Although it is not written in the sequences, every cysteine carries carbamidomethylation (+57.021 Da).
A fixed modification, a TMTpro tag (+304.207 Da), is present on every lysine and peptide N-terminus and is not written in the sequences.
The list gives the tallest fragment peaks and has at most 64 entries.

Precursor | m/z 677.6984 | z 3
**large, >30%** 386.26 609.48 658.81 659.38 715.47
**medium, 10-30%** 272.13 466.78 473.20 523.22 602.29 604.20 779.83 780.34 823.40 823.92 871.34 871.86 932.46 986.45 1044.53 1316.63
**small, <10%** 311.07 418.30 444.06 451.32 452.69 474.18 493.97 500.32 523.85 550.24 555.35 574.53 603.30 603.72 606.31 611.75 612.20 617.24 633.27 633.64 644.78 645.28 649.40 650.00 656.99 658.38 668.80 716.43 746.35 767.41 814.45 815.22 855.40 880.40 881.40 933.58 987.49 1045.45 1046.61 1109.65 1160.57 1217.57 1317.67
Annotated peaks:
mz,ion
272.13,y2
386.26,y3
466.78,b6^2
473.20,y4
474.18,y4 13C
523.22,b7^2
550.24,y10^2
602.29,y5
603.30,y5 13C
609.48,b9^2
650.00,b10-H2O^2
658.81,b10^2
715.47,b11^2 or y6
746.35,b5
779.83,b12^2
814.45,y7
823.40,b13^2
871.34,y8
880.40,b14^2
932.46,b6
933.58,b6 13C
986.45,y9
987.49,y9 13C
1160.57,b8
1217.57,b9
1316.63,b10
1317.67,b10 13C
Best hit: GIVDGWIDGVIESNPR (confidence 99%)
Mods: only the fixed ones | Chemical formula: C84[13C]7H144N22[15N]2O28 | Error: -1.2 ppm | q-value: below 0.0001 | Observed mass: 2030.073 Da

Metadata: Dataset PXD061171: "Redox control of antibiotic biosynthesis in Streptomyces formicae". In terms of species, the sample is from Streptomyces formicae. The sample: material: whole-cell biomass; medium: SFM agar; time: 5 days growth. For digestion, trypsin was used. Fragmentation was carried out by CID, with Orbitrap Eclipse as the instrument. Expect fragment mass errors of up to 0.5 m/z.